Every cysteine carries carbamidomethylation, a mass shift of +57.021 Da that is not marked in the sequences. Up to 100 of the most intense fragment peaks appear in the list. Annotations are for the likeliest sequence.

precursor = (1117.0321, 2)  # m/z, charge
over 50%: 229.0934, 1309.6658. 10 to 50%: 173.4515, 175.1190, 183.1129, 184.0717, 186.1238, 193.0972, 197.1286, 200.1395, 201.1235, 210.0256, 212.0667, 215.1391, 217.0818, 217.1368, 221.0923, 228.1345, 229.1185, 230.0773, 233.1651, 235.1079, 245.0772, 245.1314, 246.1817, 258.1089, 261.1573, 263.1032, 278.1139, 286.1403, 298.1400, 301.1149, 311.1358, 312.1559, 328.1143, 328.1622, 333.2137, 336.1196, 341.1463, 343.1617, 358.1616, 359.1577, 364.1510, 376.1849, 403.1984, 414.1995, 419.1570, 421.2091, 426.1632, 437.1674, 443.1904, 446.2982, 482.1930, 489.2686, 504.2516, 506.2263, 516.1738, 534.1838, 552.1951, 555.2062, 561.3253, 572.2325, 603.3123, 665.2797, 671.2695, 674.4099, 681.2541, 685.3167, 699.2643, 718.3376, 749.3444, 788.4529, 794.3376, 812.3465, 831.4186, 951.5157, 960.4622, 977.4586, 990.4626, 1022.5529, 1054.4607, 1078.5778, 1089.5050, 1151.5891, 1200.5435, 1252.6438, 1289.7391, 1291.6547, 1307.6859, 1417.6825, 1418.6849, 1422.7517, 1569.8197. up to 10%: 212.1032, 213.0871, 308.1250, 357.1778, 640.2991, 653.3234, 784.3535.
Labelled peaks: y2 (261.1573), y3 (376.1849), y4 (489.2686), y5 (603.3123), y6 (718.3376), y7 (831.4186), y8 (960.4622), y9 (1089.5050), y12 (1417.6825), b2 (229.0934), b3 (328.1622), b4 (443.1904), b5 (572.2325), b6 (685.3167), y3-NH3 (359.1577), y10-NH3 (1200.5435), b2-NH3 (212.0667), b3-NH3 (311.1358), b4-NH3 (426.1632), b5-NH3 (555.2062), int LDN (343.1617), int DEL (358.1616), y12 iso1 (1418.6849)
What it could be:
- NNVDELMSLQEELDNLDNK (probable)
Calculated mass: 2232.0216 Da; Precursor error: +12.6 ppm; Matched intensity: 25%; Cleavages seen: 14 of 18; Protein: ABC transporter, ATP-binding protein (uup, D5RCY8); Residues: 595-613; Measured neutral mass: 2232.050 Da; Residues the ladder does not order: S8-Q10, N18-K19

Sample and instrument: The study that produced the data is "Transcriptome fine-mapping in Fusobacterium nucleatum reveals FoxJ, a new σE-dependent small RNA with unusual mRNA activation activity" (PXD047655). The biological source of the sample is Fusobacterium nucleatum subsp. nucleatum ATCC 23726. Sample details: strain: ATCC 23726; material: cells; genome: NZ_CP028109.1. Proteolysis: trypsin. The mass spectrometer used was Orbitrap Fusion, with HCD as the fragmentation method.